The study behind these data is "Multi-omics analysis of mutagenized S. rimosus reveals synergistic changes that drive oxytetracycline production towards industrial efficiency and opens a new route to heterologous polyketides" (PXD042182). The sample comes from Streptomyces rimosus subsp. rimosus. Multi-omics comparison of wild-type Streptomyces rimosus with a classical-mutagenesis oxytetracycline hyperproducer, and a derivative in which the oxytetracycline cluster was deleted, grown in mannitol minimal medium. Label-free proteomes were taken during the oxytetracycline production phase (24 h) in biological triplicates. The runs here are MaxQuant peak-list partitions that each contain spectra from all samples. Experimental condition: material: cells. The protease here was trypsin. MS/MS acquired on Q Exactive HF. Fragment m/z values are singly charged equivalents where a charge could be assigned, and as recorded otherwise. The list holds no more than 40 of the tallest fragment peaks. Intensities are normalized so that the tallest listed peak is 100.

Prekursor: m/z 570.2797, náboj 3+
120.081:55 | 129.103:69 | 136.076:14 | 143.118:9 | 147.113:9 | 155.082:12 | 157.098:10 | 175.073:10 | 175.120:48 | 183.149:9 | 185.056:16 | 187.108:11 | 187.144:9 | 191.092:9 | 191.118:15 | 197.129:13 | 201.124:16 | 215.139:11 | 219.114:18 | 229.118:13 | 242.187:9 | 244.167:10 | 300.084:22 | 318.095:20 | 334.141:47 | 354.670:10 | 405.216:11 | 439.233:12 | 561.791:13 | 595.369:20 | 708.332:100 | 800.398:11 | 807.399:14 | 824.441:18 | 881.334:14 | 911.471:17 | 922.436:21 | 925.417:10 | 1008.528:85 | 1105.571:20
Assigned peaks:
175.120,y(1)
595.369,y(5)
824.441,y(7)
911.471,y(8)
1008.528,y(9)
561.791,y(10)^2
318.095,b(3)
185.056,b(2)-H2O
300.084,b(3)-H2O
175.073,a(2)
Suggested sequence: DSDLGVNPSNDGHIIR
How sure: high, 90%
Chemical formula: C70H113N23O27
Mass error: -0.2 ppm
Cleavages seen: 7 of 15
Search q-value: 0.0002
From protein: Ribosome-recycling factor (frr, A0ABY3YX93)
Location: 84-99
Precursor neutral mass: 1707.817 Da
Residues the ladder does not order: D1-D3, L4-V6, N10-D11, G12-I15